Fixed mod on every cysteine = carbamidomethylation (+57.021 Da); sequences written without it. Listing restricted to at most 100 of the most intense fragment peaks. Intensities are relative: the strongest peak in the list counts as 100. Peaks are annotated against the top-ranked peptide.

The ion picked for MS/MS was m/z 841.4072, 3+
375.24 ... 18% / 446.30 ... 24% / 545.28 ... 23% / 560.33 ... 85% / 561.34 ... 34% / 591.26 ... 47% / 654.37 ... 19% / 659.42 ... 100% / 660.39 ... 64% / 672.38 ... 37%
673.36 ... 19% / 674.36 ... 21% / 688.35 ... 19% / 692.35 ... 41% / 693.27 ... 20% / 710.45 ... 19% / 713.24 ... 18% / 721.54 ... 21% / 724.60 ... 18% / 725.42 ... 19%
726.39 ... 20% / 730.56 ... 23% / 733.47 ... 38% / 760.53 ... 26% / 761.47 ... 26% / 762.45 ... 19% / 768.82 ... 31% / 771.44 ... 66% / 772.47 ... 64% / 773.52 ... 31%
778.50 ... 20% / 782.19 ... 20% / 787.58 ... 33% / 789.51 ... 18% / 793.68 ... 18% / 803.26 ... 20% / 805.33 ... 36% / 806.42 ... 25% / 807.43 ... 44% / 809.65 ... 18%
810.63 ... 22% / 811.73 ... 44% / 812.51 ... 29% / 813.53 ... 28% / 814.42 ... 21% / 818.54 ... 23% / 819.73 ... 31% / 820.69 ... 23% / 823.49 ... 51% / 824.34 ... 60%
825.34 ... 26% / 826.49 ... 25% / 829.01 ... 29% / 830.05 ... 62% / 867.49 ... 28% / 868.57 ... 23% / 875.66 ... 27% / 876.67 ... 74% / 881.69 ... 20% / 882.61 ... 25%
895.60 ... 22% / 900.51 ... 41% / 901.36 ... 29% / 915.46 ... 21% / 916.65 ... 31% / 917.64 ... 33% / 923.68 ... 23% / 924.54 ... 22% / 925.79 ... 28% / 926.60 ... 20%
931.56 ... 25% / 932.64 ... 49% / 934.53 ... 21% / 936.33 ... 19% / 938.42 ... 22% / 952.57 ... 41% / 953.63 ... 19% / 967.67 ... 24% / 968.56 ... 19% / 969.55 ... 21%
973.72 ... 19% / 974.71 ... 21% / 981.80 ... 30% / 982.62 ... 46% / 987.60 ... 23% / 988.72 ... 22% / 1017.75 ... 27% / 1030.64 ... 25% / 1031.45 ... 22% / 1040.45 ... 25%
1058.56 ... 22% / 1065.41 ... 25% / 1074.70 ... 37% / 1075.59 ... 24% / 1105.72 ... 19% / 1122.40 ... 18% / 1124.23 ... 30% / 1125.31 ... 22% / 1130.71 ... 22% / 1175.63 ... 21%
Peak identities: no assignments
Proposed sequence: not identified
Precursor neutral mass: 2521.200 Da

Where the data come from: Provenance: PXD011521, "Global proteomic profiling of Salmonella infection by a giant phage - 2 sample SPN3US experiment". The study profiles the proteome of Salmonella enterica serovar Typhimurium cells infected with the giant phage SPN3US. It compares them with an uninfected culture at 20 minutes post infection. Each sample's gel lane was cut into six slices that were analysed separately. The protein sample was treated with trypsin for digestion. The spectra were recorded on LTQ Orbitrap Velos. Fragment masses are of low resolution, good to about 0.5 m/z.